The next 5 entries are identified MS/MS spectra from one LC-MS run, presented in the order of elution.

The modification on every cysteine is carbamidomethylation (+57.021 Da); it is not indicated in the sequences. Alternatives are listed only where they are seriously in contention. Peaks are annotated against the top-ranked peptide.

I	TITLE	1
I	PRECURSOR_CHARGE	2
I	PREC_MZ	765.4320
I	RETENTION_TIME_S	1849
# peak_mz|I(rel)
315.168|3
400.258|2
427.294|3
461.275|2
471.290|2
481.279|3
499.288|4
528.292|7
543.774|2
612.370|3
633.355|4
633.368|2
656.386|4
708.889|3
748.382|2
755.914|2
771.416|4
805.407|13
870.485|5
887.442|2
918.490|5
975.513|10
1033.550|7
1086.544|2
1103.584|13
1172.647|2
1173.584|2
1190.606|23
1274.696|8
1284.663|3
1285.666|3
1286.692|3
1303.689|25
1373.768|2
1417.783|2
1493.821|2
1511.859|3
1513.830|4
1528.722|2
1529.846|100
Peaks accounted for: 427.294 (b4), 461.275 (y4), 543.774 (y11-17^2), 612.370 (b6), 633.355 (y6), 708.889 (y14^2), 748.382 (y7), 805.407 (y8), 918.490 (y9), 975.513 (y10), 1086.544 (y11-17), 1103.584 (y11), 1173.584 (y12-17), 1190.606 (y12), 1285.666 (y13-18), 1303.689 (y13)
ID: IILSQGLGDATADKK
Reliability: high, 99%
Other possibilities: none found
Probable co-eluting peptide: TGVGLAYVDKPHFK/2 at m/z 766.42, with 315.168 (b4), 499.288 (b6), 528.292 (y4), 656.386 (y5), 771.416 (y6), 870.485 (y7), 1033.550 (y8), 1274.696 (y11), 1373.768 (y12)

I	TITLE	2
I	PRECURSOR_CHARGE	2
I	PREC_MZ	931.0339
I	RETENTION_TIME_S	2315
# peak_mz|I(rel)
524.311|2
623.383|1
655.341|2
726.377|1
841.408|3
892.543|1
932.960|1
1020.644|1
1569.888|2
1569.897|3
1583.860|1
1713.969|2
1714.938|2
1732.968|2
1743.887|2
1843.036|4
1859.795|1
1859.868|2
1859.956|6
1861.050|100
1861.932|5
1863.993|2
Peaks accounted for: 524.311 (y4), 623.383 (y5), 655.341 (b5), 726.377 (b6), 841.408 (b7), 892.543 (y8), 1020.644 (y9), 1569.888 (y14), 1583.860 (b14-18), 1714.938 (b15), 1732.968 (y15), 1861.050 (precursor)
ID: KYSYLADKGLVVYTLK
Reliability: fairly high, 85%
Other possibilities: KYSYLADKGLVVYTIK, very low, 5%
The sequence fits with Ile and with Leu.

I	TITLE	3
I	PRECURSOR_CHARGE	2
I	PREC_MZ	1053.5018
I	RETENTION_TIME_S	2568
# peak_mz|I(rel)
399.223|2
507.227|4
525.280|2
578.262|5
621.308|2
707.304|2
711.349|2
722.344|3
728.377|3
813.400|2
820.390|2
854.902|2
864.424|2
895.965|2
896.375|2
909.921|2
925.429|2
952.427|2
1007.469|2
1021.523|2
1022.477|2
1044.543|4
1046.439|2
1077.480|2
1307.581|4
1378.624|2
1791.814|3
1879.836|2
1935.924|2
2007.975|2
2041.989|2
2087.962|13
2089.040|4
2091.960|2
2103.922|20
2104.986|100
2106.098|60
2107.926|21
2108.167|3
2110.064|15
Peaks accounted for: 507.227 (y4), 578.262 (y5), 707.304 (y6), 711.349 (b6-17), 728.377 (b6), 820.390 (y7), 1077.480 (y9), 1307.581 (y11), 1378.624 (y12), 1879.836 (y16)
ID: ILSNNWATEQELEAMDNK
Reliability: fairly high, 90%
Other possibilities: none found

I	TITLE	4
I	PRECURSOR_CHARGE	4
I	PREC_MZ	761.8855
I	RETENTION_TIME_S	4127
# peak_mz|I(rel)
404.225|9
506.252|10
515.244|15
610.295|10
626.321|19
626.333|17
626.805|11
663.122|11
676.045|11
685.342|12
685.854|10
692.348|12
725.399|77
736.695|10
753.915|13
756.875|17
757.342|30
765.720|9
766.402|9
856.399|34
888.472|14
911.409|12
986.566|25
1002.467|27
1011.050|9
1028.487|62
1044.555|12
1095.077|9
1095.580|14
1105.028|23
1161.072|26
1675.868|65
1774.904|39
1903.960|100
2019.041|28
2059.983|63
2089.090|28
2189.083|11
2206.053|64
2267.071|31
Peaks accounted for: 626.333 (y5), 626.805 (b12-18^2), 685.342 (b13^2), 725.399 (y6), 757.342 (b7), 856.399 (b8), 1028.487 (b10), 1044.555 (y18^2), 1095.077 (y19^2), 1095.580 (y19^2 13C), 1675.868 (y14), 1774.904 (y15), 1903.960 (y16), 2059.983 (b19), 2189.083 (b20-18)
ID: KPTEDGEVTAIEVFNKEGDFIVQFFGK
Reliability: fairly high, 90%
Other possibilities: none found

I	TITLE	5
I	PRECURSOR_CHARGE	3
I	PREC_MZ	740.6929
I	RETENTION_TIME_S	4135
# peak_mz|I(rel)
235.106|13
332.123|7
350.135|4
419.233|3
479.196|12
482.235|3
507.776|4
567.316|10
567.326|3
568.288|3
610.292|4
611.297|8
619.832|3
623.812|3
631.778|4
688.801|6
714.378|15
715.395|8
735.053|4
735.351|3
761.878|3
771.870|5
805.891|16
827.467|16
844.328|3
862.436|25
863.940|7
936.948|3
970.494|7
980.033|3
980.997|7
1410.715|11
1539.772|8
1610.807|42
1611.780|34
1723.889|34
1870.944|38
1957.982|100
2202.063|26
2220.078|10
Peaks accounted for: 235.106 (a2), 332.123 (b3-18), 350.135 (b3), 419.233 (int SFIA), 479.196 (b4-18), 567.316 (y5), 610.292 (b5), 714.378 (y6), 761.878 (y13-17^2), 805.891 (y14^2), 827.467 (y7), 862.436 (y15^2), 970.494 (y17-18^2), 1410.715 (y12), 1539.772 (y13), 1610.807 (y14), 1723.889 (y15), 1870.944 (y16), 1957.982 (y17), 2220.078 (precursor)
ID: DFSFIAEDHMSLIFGYLSK
Reliability: high, 99%
Other possibilities: none found

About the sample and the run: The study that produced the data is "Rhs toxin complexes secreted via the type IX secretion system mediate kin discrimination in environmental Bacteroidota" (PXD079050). Biological source: Chryseobacterium nematophagum. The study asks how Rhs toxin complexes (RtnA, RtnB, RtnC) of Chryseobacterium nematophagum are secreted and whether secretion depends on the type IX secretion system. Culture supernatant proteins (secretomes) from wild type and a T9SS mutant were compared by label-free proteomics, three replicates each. Experimental condition: material: culture supernatant (secreted proteins); time: overnight culture; extract: TCA precipitation. The proteins were cleaved with trypsin. Instrument = timsTOF HT.